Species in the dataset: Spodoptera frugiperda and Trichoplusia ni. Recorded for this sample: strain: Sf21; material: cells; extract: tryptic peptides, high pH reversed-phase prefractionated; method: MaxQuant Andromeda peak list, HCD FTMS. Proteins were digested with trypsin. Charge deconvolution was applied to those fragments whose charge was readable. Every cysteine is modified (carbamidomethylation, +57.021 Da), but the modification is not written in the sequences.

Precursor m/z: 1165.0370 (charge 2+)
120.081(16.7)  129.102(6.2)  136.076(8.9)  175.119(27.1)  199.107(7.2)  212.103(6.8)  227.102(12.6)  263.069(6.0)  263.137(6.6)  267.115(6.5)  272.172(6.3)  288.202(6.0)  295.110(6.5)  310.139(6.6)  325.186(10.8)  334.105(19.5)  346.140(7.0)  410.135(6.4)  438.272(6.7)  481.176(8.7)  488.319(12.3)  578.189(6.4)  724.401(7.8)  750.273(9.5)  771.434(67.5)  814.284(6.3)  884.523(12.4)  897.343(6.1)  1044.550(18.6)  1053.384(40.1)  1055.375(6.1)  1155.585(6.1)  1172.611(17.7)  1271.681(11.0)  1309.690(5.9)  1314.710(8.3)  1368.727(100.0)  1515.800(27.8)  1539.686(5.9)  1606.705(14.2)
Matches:
1. ADM[Oxidation]FDAM[Oxidation]FPVQCLPGETVIR (prob. 99%)
Molecular formula: C101H157N25O32S3 | Bond coverage: 12 of 19 | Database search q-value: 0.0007 | Observed mass: 2328.059 Da
Peak assignments: 120.081 -> Imm-F, 175.119 -> y1, 263.069 -> int. DM[Oxidation], 267.115 -> int. M[Oxidation]F-CO, 288.202 -> y2, 295.110 -> int. M[Oxidation]F, 325.186 -> int. PVQ, 334.105 -> b3, 410.135 -> int. DM[Oxidation]F, 481.176 -> b4, 488.319 -> y4, 578.189 -> b5-H2O, 750.273 -> b7-CH4SO, 771.434 -> y7, 814.284 -> b7, 884.523 -> y8, 897.343 -> b8-CH4SO, 1044.550 -> y9, 1155.585 -> y10-NH3, 1172.611 -> y10, 1271.681 -> y11, 1368.727 -> y12, 1515.800 -> y13